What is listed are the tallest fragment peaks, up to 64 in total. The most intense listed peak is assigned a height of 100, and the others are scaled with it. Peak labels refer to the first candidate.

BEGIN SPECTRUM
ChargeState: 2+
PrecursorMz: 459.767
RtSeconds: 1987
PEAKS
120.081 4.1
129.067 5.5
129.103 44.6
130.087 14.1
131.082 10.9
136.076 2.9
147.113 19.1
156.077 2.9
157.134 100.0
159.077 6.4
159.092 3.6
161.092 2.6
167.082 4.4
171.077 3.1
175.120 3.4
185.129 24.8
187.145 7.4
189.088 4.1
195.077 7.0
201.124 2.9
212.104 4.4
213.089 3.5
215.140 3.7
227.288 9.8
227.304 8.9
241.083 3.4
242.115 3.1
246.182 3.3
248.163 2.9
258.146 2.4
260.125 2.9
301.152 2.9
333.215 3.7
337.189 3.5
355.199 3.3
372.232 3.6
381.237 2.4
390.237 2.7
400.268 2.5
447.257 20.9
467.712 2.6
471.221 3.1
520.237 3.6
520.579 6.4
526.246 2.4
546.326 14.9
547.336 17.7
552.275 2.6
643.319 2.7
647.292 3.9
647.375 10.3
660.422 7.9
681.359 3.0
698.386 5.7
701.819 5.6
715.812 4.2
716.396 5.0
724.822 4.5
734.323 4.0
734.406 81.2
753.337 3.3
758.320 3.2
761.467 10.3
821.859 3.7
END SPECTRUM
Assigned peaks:
147.113,y1 +K
246.182,y2 +V
333.215,y3 +S
390.237,y4 +G
447.257,y5 +G
546.326,y6 +V
647.375,y7 +T
734.406,y8 +S
185.129,b2 +AI
129.103,y1-18
130.087,y1-17
716.396,y8-18
355.199,b4-18
157.134,a2
161.092,internal ST-28
171.077,internal ST-18
189.088,internal ST
201.124,internal IS
258.146,internal TVG
301.152,internal VGGS
Likeliest peptide: AISTVGGSVK (prob. 0.99)
Bond coverage: 8 of 9
Precursor neutral mass: 917.519 Da
Peptide ends: one end was not made by the enzyme
Residues whose order the peaks leave open: A1-I2

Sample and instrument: The sample analysed here came from Arabidopsis thaliana. Sample conditions: strain: Col-0; material: seedlings, 7-day-old; extract: streptavidin pull-down of biotinylated proteins, on-bead trypsin digest. Protease for the digest: trypsin. The measurements used Orbitrap Exploris 480 as the mass spectrometer and HCD for fragmentation.